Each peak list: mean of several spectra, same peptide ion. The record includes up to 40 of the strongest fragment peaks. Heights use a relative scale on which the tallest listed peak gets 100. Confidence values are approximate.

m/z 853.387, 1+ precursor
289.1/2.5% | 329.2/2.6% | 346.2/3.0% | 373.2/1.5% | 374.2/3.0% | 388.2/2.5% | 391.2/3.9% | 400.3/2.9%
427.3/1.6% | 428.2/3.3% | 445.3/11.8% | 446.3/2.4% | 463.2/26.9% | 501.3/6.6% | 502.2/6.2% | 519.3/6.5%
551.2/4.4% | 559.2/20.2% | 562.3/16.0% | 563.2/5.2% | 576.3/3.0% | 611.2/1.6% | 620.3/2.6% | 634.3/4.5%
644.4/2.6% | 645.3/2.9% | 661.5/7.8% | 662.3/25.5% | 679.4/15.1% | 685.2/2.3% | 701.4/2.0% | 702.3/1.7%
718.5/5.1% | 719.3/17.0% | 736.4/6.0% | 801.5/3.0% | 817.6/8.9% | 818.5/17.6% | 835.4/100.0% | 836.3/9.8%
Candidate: QYVQGCGV (prob. 0.99)
Mods: none | Elemental formula: C36H56N10O12S | Calculated mass: 852.3800 Da | Backbone bonds with an ion: 3 of 7 | Organism: Homo sapiens
Labelled peaks:
289.1/2.5% ? | 329.2/2.6% ? | 346.2/3.0% ? | 373.2/1.5% ? | 374.2/3.0% ? | 388.2/2.5% ? | 391.2/3.9% ? | 400.3/2.9% ?
427.3/1.6% ? | 428.2/3.3% ? | 445.3/11.8% ? | 446.3/2.4% ? | 463.2/26.9% y5 | 501.3/6.6% b4-H2O | 502.2/6.2% ? | 519.3/6.5% ?
551.2/4.4% ? | 559.2/20.2% ? | 562.3/16.0% y6 | 563.2/5.2% y6 M+1 | 576.3/3.0% ? | 611.2/1.6% ? | 620.3/2.6% ? | 634.3/4.5% ?
644.4/2.6% ? | 645.3/2.9% ? | 661.5/7.8% ? | 662.3/25.5% ? | 679.4/15.1% b6 | 685.2/2.3% ? | 701.4/2.0% ? | 702.3/1.7% ?
718.5/5.1% ? | 719.3/17.0% ? | 736.4/6.0% ? | 801.5/3.0% ? | 817.6/8.9% ? | 818.5/17.6% ? | 835.4/100.0% prec-H2O | 836.3/9.8% ?

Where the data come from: The sample was obtained from Homo sapiens. Fragmentation: CID. Fragment m/z values are accurate only to about 0.5.